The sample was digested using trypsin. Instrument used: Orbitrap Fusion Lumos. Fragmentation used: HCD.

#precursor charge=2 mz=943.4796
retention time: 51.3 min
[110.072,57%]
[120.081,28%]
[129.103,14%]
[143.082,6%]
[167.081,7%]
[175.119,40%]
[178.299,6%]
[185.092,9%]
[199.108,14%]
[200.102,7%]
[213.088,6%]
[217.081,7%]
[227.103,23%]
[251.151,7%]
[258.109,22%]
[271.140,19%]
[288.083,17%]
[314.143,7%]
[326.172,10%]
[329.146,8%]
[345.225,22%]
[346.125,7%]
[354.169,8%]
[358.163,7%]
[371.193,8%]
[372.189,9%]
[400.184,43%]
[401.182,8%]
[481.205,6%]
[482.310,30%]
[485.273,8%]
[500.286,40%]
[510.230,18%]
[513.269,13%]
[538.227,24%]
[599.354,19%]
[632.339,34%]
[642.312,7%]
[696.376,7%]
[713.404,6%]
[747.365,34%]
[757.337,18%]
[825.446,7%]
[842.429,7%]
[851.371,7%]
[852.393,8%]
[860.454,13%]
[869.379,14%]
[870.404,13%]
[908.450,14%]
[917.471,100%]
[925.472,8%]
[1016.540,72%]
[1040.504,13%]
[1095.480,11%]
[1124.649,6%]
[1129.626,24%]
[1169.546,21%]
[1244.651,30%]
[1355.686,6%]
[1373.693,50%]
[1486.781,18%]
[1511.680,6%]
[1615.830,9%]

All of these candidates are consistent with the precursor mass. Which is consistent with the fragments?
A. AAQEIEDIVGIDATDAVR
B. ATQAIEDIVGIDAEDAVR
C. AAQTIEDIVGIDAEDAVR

Answer: A
b and y ions matched in the spectrum: 18 for A, 5 for B and 8 for C.

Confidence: firm, 99%
Peaks accounted for: 917.471: y(9) | 1016.540: y(10) | 1373.693: y(13) | 400.184: b(4) | 175.119: y(1) | 747.365: y(7) | 632.339: y(6) | 1244.651: y(12) | 1129.626: y(11) | 345.225: y(3) | 258.109: QE internal | 271.140: b(3) | 757.337: b(7) | 1486.781: y(14) | 513.269: b(5) | 860.454: y(8) | 372.189: a(4) | 1615.830: y(15) | 371.193: QEI internal | 329.146: AQE internal | 485.273: a(5) | 642.312: b(6) | 217.081: TD internal | 200.102: AQ internal | 358.163: IED internal | 143.082: b(2) | 1355.686: y(13)-H2O